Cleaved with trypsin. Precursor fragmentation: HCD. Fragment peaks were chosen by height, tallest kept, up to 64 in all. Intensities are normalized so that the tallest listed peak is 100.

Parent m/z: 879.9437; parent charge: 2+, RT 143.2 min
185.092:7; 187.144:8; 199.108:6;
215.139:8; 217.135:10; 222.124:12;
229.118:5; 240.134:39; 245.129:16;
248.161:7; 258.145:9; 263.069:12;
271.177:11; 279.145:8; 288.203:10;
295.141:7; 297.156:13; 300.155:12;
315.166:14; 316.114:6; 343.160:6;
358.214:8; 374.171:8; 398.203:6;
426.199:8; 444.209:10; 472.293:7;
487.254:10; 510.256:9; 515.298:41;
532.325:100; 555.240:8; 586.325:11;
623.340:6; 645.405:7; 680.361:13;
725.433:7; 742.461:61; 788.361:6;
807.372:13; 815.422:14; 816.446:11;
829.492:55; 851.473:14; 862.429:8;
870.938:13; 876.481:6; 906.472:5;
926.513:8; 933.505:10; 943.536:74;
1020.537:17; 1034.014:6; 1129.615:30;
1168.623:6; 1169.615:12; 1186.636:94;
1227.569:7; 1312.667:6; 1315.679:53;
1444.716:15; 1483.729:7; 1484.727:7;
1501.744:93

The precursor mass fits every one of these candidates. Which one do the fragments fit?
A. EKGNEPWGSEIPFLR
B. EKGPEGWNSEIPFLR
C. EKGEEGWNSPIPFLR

C fits best.

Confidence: 99%
Fragment matches:
SP internal	185.092
PF-CO internal	217.135
b2-H2O	240.134
PF internal	245.129
b2	258.145
y2-NH3	271.177
y2	288.203
b3-H2O	297.156
b3	315.166
GEE internal	316.114
IPF internal	358.214
b4-H2O	426.199
b4	444.209
y4-NH3	515.298
y4	532.325
b5-H2O	555.240
y5	645.405
y6-NH3	725.433
y6	742.461
y14(2+)	815.422
y7	829.492
p-H2O(2+)	870.938
y8-NH3	926.513
y8	943.536
y9	1129.615
y10-H2O	1168.623
y10-NH3	1169.615
y10	1186.636
b11	1227.569
y11	1315.679
y12	1444.716
y13-H2O	1483.729
y13-NH3	1484.727
y13	1501.744